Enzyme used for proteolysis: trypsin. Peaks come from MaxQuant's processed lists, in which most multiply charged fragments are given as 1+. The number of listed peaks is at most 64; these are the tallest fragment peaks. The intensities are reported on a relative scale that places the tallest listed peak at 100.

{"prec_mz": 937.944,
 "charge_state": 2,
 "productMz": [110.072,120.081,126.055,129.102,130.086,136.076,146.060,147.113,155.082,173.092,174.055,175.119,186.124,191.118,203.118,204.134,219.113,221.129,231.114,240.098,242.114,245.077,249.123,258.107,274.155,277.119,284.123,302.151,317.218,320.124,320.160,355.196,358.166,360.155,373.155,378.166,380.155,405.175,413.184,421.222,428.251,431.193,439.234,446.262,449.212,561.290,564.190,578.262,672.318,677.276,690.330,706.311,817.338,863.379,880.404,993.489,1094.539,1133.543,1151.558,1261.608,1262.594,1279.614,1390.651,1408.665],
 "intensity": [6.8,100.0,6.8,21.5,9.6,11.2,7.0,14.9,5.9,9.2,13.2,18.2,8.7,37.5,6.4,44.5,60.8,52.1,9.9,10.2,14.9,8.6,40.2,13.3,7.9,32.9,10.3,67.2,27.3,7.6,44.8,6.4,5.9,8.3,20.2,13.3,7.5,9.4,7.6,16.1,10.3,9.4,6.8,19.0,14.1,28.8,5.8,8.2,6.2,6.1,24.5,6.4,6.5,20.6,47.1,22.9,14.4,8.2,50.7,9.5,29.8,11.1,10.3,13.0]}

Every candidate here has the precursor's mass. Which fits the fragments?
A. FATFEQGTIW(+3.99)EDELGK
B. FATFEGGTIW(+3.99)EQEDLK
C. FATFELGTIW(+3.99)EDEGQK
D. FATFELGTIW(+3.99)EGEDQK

Selected: A, FATFEQGTIW(+3.99)EDELGK. Matching b and y ions: 14 for A, 5 for B, 5 for C and 5 for D.

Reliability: 90%
Fragment annotation: immonium F 120.08; y1-H2O 129.10; y1-NH3 130.09; y1 147.11; int(AT-H2O) 155.08; int(AT) 173.09; y2-H2O 186.12; a2 191.12; y2 204.13; b2 219.11; int(TF-CO) 221.13; int(TF-H2O) 231.11; int(EQ-H2O) 240.10; int(ED) 245.08; int(TF) 249.12; int(EQ) 258.11; int(FE) 277.12; b3-H2O 302.15; y3 317.22; int(W(+3.99)E) 320.12; b3 320.16; int(TFE-H2O) 360.16; int(TFE) 378.17; int(FEQ) 405.18; y4-H2O 428.25; y4 446.26; y5 561.29; int(W(+3.99)EDE) 564.19; b5-H2O 578.26; y6-H2O 672.32; y6 690.33; y7-NH3 863.38; y7 880.40; y8 993.49; y9 1094.54; y10-H2O 1133.54; y10 1151.56; y11-H2O 1261.61; y11-NH3 1262.59; y11 1279.61; y12-H2O 1390.65; y12 1408.67